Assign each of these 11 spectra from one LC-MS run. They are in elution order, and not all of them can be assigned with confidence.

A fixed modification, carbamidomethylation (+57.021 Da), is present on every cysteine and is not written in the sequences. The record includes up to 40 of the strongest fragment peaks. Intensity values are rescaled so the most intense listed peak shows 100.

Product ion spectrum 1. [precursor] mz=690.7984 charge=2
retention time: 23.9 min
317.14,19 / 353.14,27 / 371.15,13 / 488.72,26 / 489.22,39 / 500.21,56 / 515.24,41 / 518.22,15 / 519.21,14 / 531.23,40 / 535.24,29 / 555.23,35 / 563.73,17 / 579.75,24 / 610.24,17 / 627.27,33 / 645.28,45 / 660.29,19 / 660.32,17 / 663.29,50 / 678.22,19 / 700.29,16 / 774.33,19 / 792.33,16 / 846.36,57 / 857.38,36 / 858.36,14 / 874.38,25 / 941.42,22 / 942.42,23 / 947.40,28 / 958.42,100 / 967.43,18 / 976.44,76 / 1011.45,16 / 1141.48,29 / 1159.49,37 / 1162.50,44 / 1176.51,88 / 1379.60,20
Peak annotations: internal-TNT = 317.14, b4-H2O = 353.14, b4 = 371.15, b5-H2O = 500.21, b5 = 518.22, y5 = 535.24, y6-H2O = 645.28, internal-PSFAEQ = 660.29, y6 = 663.29, b7-H2O = 700.29, y7-H2O = 774.33, y7 = 792.33, b8 = 846.36, b9 = 947.40, b11 = 1162.50, y11-H2O = 1176.51
Ranking:
1) DAPSFAEQTNTAE [99%]
Modifications: none
Formula: C57H85N15O25
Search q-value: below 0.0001

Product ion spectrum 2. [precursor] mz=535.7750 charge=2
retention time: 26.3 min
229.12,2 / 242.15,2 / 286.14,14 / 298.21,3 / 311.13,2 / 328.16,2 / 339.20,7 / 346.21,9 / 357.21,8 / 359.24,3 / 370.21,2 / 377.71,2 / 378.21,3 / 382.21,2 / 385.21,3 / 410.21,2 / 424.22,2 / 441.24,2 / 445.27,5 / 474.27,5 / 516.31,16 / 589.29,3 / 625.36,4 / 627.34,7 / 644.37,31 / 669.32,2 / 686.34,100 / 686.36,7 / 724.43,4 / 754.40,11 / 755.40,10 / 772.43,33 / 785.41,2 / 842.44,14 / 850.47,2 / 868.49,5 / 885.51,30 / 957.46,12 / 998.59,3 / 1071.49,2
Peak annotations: b2 = 229.12, b3 = 286.14, a4 = 357.21, y3 = 359.24, b4 = 385.21, y4 = 474.27, y5 = 589.29, y6-NH3 = 669.32, y6 = 686.34, y7 = 785.41, y8 = 842.44, y9 = 957.46
Ranking:
1) IDGVPDDIAR [99%]
Modifications: none
Formula: C45H75N13O17
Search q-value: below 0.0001

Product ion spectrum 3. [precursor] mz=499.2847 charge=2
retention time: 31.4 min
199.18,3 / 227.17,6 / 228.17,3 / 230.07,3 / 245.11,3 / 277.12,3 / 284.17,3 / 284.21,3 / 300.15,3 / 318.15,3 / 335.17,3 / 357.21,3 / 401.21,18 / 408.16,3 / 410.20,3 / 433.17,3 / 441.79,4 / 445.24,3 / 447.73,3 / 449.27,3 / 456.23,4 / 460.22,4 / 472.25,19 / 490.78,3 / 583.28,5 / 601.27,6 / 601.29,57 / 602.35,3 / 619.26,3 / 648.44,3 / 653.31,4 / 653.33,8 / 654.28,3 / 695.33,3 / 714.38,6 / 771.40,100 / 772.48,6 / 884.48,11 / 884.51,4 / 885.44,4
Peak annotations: a2 = 199.18, b2 = 227.17, y3 = 401.21, y4 = 472.25, y5-H2O = 583.28, y5 = 601.29, y6 = 714.38, y7 = 771.40, y8 = 884.48
Ranking:
1) LLGIEAPER [99%]
Modifications: none
Formula: C44H76N12O14
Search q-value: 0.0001

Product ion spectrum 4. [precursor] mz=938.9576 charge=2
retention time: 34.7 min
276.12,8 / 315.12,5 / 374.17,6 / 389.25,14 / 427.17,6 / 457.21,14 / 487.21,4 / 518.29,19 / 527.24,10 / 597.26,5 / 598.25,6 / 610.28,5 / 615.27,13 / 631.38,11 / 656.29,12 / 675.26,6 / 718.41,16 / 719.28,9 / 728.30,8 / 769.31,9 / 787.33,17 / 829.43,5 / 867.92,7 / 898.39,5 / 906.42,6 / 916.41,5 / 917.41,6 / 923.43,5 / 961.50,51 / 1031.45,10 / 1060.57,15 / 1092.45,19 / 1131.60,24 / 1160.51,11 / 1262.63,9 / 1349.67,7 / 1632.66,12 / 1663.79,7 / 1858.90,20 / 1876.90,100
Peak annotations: y3 = 389.25, b5 = 457.21, y4 = 518.29, b7-H2O = 597.26, b7-NH3 = 598.25, b7 = 615.27, y5 = 631.38, y6 = 718.41, b8-H2O = 728.30, y7-NH3 = 829.43, y16^2+ = 867.92, b10 = 916.41, y8 = 961.50, b11 = 1031.45, y9 = 1060.57, y10 = 1131.60, y11 = 1262.63, y12 = 1349.67, y15 = 1663.79, precursor = 1876.90
Ranking:
1) AAAQDASMAVDQSIETIR [99%]
Modifications: none
Formula: C76H129N23O30S
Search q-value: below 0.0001

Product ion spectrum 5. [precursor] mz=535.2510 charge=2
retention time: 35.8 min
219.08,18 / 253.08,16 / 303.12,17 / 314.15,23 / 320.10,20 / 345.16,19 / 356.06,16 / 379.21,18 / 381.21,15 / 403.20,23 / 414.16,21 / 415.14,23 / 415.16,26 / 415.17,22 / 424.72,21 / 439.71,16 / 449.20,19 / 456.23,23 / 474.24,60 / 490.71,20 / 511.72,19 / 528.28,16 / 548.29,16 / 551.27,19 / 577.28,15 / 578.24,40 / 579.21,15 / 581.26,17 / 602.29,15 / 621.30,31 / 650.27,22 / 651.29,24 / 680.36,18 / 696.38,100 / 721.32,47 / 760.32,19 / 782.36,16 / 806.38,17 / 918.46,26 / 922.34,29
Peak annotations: b2 = 219.08, b3-H2O = 314.15, b4 = 403.20, y4 = 449.20, b5-H2O = 456.23, b5 = 474.24, b6 = 621.30, y6-NH3 = 650.27, y7-NH3 = 721.32
Ranking:
1) MSLAAFQSNT [60%]

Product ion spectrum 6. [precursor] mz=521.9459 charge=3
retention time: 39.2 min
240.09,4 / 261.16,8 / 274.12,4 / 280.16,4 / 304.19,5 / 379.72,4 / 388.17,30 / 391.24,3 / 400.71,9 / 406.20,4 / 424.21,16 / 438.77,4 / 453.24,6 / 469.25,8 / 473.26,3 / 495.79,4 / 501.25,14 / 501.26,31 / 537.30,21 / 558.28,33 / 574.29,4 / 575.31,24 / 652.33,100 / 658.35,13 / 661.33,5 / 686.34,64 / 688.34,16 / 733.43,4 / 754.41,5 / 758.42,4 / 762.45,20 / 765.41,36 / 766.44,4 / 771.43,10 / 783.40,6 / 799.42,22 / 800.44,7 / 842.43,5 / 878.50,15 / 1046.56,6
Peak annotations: y2 = 261.16, b3 = 388.17, y3 = 424.21, a4 = 473.26, b4 = 501.26, y4 = 537.30, b5 = 558.28, y5 = 652.33, a6 = 658.35, b6 = 686.34, y6 = 765.41, a7 = 771.43, b7 = 799.42, y7 = 878.50, y9-NH3 = 1046.56
Ranking:
1) RACLGQLIDLYNK [99%]
Modifications: only the fixed ones
Formula: C68H114N20O20S
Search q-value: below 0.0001

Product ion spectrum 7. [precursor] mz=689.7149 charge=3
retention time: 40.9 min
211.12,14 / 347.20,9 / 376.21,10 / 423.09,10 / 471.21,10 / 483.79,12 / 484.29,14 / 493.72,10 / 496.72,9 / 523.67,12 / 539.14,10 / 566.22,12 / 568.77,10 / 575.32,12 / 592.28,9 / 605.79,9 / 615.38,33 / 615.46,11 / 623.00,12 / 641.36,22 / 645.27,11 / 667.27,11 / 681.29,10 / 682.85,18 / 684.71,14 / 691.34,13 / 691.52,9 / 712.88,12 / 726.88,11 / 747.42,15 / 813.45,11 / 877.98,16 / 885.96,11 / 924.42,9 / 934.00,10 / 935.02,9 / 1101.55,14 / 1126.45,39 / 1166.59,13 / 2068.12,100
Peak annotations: y8^2+ = 483.79, y4-H2O = 484.29, b6 = 575.32, y5 = 615.38, y17^3+ = 623.00, y12^2+ = 682.85, b14^2+ = 726.88, y17^2+ = 934.00, b11 = 1101.55
Ranking:
1) LSIGGFKPADDTHLLVVRE [65%]

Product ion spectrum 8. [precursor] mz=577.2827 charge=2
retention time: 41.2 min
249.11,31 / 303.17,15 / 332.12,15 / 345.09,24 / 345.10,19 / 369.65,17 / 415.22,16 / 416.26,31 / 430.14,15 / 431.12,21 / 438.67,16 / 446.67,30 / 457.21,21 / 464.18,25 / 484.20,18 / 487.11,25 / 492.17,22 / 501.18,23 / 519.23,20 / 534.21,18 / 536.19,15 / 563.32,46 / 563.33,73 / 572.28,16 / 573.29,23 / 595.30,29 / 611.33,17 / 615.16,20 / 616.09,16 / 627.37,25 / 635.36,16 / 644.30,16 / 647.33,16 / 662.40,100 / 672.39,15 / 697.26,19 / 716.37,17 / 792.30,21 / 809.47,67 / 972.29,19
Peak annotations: y3 = 303.17, b3 = 345.10, y4 = 416.26, a4 = 464.18, b4 = 492.17, y5 = 563.33, y6 = 662.40, y7 = 809.47
Ranking:
1) DDNFVFLGAR [99%]
Modifications: none
Formula: C52H76N14O16
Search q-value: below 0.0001

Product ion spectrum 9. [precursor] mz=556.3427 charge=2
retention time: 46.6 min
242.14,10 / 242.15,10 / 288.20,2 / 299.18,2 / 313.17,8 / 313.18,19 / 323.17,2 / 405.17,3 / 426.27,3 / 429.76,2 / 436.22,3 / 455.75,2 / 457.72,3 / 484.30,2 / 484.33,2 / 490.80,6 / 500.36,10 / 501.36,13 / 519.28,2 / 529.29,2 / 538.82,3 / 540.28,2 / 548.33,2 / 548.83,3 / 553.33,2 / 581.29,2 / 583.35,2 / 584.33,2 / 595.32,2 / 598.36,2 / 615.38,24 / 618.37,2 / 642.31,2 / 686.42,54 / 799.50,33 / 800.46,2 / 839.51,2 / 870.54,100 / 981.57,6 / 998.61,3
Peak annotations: b2 = 242.15, y2 = 288.20, b3 = 313.18, b4 = 426.27, y9-H2O^2+ = 490.80, y4 = 500.36, y5-NH3 = 598.36, y5 = 615.38, y6 = 686.42, y7 = 799.50, y8 = 870.54, y9-NH3 = 981.57, y9 = 998.61
Ranking:
1) LQAIADVLLR [99%]
Modifications: none
Formula: C50H90N14O14
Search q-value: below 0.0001

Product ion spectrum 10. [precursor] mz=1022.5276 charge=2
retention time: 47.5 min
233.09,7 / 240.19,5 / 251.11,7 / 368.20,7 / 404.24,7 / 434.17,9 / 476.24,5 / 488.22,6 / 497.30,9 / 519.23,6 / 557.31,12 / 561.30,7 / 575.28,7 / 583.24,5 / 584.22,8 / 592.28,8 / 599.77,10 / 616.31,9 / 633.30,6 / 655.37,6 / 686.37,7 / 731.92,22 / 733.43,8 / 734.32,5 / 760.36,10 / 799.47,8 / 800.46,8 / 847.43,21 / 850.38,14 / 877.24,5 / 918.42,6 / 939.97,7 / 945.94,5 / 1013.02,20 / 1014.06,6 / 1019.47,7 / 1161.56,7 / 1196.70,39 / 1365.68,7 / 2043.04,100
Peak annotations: b2 = 233.09, y5 = 557.31, y15^2+ = 731.92, b10 = 1019.47, b12 = 1161.56
Ranking:
1) TMYDAPGIGLAAVQVGEPVR [50%]

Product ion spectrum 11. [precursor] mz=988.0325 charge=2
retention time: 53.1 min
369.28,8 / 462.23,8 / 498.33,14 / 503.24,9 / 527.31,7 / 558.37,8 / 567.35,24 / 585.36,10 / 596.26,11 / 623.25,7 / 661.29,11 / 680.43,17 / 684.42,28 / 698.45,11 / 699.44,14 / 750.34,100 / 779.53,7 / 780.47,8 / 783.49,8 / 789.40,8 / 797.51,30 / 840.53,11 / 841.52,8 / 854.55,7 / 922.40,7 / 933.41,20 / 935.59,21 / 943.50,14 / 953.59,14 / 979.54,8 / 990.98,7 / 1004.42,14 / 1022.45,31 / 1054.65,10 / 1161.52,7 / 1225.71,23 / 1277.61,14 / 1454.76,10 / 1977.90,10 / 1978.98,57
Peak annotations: b5 = 498.33, b6-H2O = 567.35, b6 = 585.36, y5 = 596.26, internal-PGQTNY = 661.29, b7-H2O = 680.43, b7 = 698.45, y7 = 750.34, b8 = 797.51, b9 = 854.55, b10-H2O = 935.59, b10 = 953.59, y10-H2O = 1004.42, y10 = 1022.45, b11 = 1054.65, y12-NH3 = 1161.52, b13 = 1225.71, y13 = 1277.61
Ranking:
1) IIGITSIVGVTGNPGQTNYA [90%]
Modifications: none
Formula: C87H143N23O29
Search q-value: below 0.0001

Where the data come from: The sample originates from Caulobacter vibrioides NA1000. Recorded for this sample: strain: NA1000; medium: PYE. The peptides result from digestion with trypsin. Run on timsTOF Pro.